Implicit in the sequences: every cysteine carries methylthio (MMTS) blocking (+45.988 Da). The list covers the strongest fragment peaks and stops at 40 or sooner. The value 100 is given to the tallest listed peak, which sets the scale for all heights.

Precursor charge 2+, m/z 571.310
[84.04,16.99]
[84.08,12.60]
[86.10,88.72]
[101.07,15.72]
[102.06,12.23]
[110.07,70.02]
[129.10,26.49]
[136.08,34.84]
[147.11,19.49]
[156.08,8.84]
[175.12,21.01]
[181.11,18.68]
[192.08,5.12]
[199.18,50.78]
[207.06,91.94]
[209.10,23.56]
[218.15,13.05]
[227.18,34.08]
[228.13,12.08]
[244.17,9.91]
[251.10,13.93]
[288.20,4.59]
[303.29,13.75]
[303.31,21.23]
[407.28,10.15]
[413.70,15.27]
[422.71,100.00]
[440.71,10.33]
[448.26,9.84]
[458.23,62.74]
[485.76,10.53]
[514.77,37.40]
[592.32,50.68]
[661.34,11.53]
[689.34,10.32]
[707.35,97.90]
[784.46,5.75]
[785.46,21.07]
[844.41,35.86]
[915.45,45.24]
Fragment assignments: 175.12 y1; 592.32 y5; 707.35 y6; 844.41 y7; 422.71 y7++; 915.45 y8; 458.23 y8++; 514.77 y9++; 227.18 b2; 199.18 a2; 181.11 int. AH-CO; 209.10 int. AH; 86.10 L/I immonium; 110.07 H immonium
Candidates:
1) ILAHN(+0.98)NFVGR: 98%
Calculated monoisotopic mass: 1140.6040 Da; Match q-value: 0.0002; Order not shown by the fragments: N6-G9

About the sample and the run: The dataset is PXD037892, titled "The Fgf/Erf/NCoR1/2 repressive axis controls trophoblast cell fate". Sample from Mus musculus. Experimental condition: strain: TSGFP trophoblast stem cell line; material: trophoblast stem cells; genotype: Tbl1x-3xFlag overexpression; treatment: PD0325901; dose: 3 µM; extract: anti-FLAG co-immunoprecipitation of nuclear extract, on-bead digest; method: Q Exactive HF. For digestion, trypsin was used. Peptides were fragmented with HCD.